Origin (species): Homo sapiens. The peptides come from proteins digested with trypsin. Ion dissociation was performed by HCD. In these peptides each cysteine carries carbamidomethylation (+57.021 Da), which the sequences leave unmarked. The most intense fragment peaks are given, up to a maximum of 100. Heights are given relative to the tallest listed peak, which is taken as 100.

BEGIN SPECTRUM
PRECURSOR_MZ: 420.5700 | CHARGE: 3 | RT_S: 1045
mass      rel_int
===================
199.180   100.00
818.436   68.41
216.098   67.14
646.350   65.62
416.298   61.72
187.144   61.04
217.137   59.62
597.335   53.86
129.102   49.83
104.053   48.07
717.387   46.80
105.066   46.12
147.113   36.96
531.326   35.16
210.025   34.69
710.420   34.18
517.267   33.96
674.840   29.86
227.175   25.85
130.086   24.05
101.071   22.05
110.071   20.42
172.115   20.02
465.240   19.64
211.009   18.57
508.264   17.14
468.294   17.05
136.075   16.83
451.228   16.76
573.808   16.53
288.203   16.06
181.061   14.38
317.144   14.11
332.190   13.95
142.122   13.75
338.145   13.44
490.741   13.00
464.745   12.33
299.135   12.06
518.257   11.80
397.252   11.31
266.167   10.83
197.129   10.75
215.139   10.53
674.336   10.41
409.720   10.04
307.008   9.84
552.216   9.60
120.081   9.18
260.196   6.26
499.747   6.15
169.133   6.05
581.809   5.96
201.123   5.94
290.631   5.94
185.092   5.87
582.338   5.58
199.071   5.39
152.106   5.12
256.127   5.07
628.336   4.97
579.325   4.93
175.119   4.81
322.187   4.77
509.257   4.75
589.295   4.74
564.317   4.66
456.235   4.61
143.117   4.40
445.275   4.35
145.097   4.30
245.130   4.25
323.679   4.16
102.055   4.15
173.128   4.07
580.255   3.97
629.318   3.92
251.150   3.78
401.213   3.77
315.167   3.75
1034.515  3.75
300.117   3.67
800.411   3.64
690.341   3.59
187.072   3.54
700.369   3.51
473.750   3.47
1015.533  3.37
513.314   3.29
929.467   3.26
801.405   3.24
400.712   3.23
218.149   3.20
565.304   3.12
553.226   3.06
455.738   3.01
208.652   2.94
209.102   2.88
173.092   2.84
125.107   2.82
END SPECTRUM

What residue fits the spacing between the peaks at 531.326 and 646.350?
Peak-to-peak difference 115.024; matches asparagine (N) with deamidation, residue mass 115.027.

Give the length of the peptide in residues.
Peptide length = 11 residues.

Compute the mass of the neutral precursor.
1258.688 Da, the result of (m/z minus 1.00728) times 3.

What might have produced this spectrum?
#1 ILSQTAN(deam)DLRK [firm, 99%]

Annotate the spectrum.
y1 +K: 147.113
y3 +LR: 416.298
y3^2+: 208.652
y4 +D: 531.326
y4^2+: 266.167
y5 +N(deam): 646.350
y5^2+: 323.679
y6 +A: 717.387
y7 +T: 818.436
y7^2+: 409.720
y8^2+ +Q: 473.750
y9^2+ +S: 517.267
y10^2+ +L: 573.808
b2 +IL: 227.175
y1-H2O: 129.102
y1-NH3: 130.086
y4-H2O: 513.314
y5-H2O: 628.336
y5-NH3^2+: 315.167
y7-NH3: 801.405
y7-H2O^2+: 400.712
y8-NH3: 929.467
y8-H2O^2+: 464.745
y8-NH3^2+: 465.240
y9-H2O^2+: 508.264
a2: 199.180
int(TA-CO): 145.097
int(TA): 173.092
int(LS-CO): 173.128
int(AN(deam)): 187.072
int(LS): 201.123
int(SQ): 216.098
int(SQT-H2O): 299.135
int(SQT): 317.144
imm Q: 101.071